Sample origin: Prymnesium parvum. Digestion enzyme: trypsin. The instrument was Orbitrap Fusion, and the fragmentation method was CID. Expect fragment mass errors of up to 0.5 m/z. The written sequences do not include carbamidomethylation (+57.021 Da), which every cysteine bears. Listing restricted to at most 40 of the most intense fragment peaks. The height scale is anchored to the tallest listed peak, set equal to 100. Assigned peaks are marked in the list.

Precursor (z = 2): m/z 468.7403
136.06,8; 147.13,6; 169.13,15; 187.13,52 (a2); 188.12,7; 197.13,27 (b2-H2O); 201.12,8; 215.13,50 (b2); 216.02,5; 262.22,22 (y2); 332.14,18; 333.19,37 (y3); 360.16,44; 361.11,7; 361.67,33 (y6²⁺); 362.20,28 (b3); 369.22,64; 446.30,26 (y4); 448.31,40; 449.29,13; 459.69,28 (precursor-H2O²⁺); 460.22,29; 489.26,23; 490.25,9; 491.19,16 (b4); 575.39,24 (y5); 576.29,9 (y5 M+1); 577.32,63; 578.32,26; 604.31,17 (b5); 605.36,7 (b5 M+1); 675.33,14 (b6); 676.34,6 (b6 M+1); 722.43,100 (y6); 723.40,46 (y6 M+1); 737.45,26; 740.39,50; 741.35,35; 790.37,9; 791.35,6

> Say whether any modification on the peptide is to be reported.
None to report.

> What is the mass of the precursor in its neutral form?
Computed: 935.466 Da. Method: (m/z − 1.00728) × 2.

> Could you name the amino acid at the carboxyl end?
Arginine, R.

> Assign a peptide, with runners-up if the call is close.
1. DVFEIASR	near certain

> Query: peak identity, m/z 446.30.
What appears at m/z 446.30 is y4, namely the last 4 residues (IASR), charge 1+.